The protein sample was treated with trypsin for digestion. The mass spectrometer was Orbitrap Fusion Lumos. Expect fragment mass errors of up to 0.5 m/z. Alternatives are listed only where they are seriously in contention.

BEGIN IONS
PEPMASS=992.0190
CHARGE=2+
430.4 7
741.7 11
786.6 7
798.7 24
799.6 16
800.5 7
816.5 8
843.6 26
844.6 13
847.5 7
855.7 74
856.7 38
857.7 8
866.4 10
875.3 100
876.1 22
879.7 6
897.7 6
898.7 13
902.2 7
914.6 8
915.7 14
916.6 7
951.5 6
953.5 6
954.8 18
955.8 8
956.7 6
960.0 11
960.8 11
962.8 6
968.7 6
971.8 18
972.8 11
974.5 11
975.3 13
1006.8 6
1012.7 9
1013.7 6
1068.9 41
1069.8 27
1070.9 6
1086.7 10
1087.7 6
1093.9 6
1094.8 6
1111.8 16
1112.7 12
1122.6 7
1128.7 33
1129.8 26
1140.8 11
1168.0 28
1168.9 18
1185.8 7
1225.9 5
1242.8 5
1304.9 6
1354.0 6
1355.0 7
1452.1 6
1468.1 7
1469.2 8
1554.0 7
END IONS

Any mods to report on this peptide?
No.

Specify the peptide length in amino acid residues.
19 residues in total.

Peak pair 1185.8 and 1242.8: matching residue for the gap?
The gap amounts to 57.0; the matching residue is glycine (G) at residue mass 57.0.

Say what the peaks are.
y9 (855.7), y11 (1068.9), y9 13C (856.7), b10 (1128.7), y12 (1168.0), y11 13C (1069.8), b10 13C (1129.8), y8 (798.7), y10 (954.8), y12 13C (1168.9), b10-NH3 (1111.8), b8 (915.7), b8-NH3 (898.7), b10-NH3 13C (1112.7), y7 (741.7), b9-NH3 (1012.7), y10 13C (955.8), y14 13C (1469.2), b7 (816.5), b11 (1185.8), y14 (1468.1), b15 (1554.0), y4 (430.4), b8 13C (916.6), b9-NH3 13C (1013.7), y13 (1354.0), b8-H2O (897.7), b12-NH3 (1225.9), b12 (1242.8)

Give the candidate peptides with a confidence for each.
#1 TGEVENWVNVGGPTLGVVR | 0.99

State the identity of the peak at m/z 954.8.
m/z 954.8 is due to y10, that is, the last 10 residues (VGGPTLGVVR), charge 1+.

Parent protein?
Strictosidine synthase conserved region domain-containing protein (SELMODRAFT_136874, D8TCK9), residues 95 to 113.

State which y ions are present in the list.
y4, y7, y8, y9, y10, y11, y12, y13 and y14.